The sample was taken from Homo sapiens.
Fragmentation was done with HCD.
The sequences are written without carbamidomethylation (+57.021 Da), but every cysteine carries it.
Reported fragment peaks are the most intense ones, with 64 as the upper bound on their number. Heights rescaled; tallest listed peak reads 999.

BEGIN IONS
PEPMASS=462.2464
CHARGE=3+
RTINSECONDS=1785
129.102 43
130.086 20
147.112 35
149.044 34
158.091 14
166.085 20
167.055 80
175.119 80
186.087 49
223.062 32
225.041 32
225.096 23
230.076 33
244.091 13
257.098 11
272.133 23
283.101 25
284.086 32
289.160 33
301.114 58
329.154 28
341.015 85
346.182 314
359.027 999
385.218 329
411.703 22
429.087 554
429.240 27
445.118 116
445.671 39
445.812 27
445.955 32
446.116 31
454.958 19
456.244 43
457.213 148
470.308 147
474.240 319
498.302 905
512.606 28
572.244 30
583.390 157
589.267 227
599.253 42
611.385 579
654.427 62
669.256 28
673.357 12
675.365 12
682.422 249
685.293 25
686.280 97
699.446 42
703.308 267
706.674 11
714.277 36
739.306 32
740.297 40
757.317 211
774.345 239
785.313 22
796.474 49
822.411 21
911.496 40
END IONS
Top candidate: RVEILANDQGNR
P(correct): 50%
Other possibilities: RVEIIANDQGNR - 50%
Fragment ions (best match):
175.119 → y1 +R
289.160 → y2 +N
346.182 → y3 +G
474.240 → y4 +Q
589.267 → y5 +D
703.308 → y6 +N
774.345 → y7 +A
385.218 → b3 +RVE
498.302 → b4 +I
611.385 → b5 +L
682.422 → b6 +A
911.496 → b8 +ND
456.244 → b8++
158.091 → y1-NH3
272.133 → y2-NH3
329.154 → y3-NH3
457.213 → y4-NH3
572.244 → y5-NH3
685.293 → y6-H2O
686.280 → y6-NH3
757.317 → y7-NH3
470.308 → a4
583.390 → a5
654.427 → a6
186.087 → int(AN)
230.076 → int(ND)
244.091 → int(DQ)
301.114 → int(AND)